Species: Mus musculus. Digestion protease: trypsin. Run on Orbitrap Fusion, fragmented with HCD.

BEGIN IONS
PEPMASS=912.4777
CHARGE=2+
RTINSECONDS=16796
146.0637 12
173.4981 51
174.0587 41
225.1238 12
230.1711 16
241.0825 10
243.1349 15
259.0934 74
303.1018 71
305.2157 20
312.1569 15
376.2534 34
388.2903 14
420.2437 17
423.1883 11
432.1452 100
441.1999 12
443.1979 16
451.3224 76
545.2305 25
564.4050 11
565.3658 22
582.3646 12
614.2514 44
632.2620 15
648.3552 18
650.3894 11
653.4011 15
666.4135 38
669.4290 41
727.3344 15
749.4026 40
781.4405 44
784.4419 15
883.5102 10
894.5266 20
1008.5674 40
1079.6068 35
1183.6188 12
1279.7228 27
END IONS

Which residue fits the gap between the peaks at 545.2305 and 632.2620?
That is a gap of 87.0315, so it matches serine (S) (residue mass 87.0320).

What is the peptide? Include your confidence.
(+42.01)-MEEISLANLDTNK(+304.21), probability 99%

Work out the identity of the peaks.
146.06 a1, 174.06 b1, 225.12 int EI-H2O, 241.08 int EE-H2O, 243.13 int EI, 259.09 int EE, 303.10 b2, 305.22 tag ion, 432.15 b3, 451.32 y1, 545.23 b4, 565.37 y2, 614.25 b5-H2O, 632.26 b5, 666.41 y3, 727.33 b6-H2O, 781.44 y4, 894.53 y5, 1008.57 y6, 1079.61 y7, 1279.72 y9

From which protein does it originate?
Ataxin-7-like protein 3B (Atxn7l3b, Q3UD01), residues 1 to 13.

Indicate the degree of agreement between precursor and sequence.
The error is +5.5 ppm relative to the theoretical m/z of 912.4726.